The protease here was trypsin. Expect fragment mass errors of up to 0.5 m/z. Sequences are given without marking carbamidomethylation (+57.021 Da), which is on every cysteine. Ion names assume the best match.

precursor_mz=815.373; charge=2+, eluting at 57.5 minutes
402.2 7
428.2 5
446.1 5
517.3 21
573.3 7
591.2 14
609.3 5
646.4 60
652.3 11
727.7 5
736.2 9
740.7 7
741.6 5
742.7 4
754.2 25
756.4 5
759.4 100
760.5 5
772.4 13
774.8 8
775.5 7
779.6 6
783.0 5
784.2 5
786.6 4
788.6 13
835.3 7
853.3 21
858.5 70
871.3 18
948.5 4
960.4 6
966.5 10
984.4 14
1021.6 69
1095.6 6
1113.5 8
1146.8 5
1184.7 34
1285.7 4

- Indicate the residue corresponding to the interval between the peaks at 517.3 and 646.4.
  Taking the difference yields 129.1, in agreement with glutamate (E), residue mass 129.0.

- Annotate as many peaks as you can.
  402.2  y3+
517.3  y4+
646.4  y5+
759.4  y6+
858.5  y7+
1021.6  y8+
1184.7  y9+
1285.7  y10+
446.1  b5+
609.3  b6+
772.4  b7+
871.3  b8+
984.4  b9+
1113.5  b10+
428.2  b5-H2O+
591.2  b6-H2O+
754.2  b7-H2O+
853.3  b8-H2O+
966.5  b9-H2O+
1095.6  b10-H2O+
760.5  y6+ isotope

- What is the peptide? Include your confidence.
  DGDGTYYVLEDNLR
Confidence: very high, 99%

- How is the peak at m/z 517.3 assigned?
  m/z 517.3, ion y4+, the last 4 residues (DNLR), charge 1+.